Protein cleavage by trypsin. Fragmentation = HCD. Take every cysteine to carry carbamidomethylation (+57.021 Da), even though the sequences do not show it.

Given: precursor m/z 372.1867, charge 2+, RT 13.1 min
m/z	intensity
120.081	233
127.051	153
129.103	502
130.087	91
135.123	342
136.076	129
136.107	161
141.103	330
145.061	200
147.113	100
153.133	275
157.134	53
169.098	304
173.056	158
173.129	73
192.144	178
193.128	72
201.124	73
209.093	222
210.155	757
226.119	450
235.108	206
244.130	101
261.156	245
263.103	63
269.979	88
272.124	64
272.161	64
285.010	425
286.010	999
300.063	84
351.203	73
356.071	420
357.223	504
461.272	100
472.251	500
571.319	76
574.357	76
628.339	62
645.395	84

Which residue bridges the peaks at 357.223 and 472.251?
The match is aspartate (D): gap 115.028, residue mass 115.027.

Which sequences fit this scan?
DGVDFGK[+6.0201] (secure)

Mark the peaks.
120.081 (immonium F), 135.123 (y1-H2O), 136.107 (y1-NH3), 145.061 (a2), 153.133 (y1), 173.056 (b2), 192.144 (y2-H2O), 193.128 (y2-NH3), 210.155 (y2), 244.130 (a3), 272.124 (b3), 357.223 (y3), 472.251 (y4), 571.319 (y5), 628.339 (y6)

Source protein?
Fructose-bisphosphate aldolase B (Aldob, Q91Y97), residues 141 to 147.

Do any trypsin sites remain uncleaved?
Count: 0.

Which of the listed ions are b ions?
b2 and b3.

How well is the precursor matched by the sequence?
With a calculated m/z of 372.1869, the error comes to -0.6 ppm.